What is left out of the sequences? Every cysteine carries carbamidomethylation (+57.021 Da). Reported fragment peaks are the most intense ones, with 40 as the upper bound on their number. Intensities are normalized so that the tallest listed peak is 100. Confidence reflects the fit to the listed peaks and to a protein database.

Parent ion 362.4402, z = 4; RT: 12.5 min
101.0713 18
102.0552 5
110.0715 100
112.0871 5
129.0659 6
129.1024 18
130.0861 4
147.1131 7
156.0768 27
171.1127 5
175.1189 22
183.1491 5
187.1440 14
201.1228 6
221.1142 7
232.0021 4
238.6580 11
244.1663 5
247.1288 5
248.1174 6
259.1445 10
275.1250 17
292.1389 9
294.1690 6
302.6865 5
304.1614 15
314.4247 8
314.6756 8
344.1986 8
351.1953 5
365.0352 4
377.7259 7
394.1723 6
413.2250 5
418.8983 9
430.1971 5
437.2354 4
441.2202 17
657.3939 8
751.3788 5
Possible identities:
* GAHRPIM[+15.9949]NLHER (probable)
Calculated monoisotopic mass: 1445.7310 Da | Precursor error: +0.5 ppm | Bonds covered: 4 of 11 | From protein: Ethanolamine-phosphate cytidylyltransferase (PECT1, Q9ZVI9) | Precursor neutral mass: 1445.732 Da
Fragment ions:
101.0713 a2
102.0552 immonium E
110.0715 immonium H
112.0871 immonium R-17
129.0659 b2
175.1189 y1
221.1142 y3^2+
248.1174 b3-18
294.1690 internal HR
304.1614 y2
441.2202 y3
751.3788 y6-64

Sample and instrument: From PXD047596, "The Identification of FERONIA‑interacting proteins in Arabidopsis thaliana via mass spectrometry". The sample was sourced from Arabidopsis thaliana. The sample was digested using trypsin. Mass spectrometer Q Exactive HF-X, fragmentation HCD.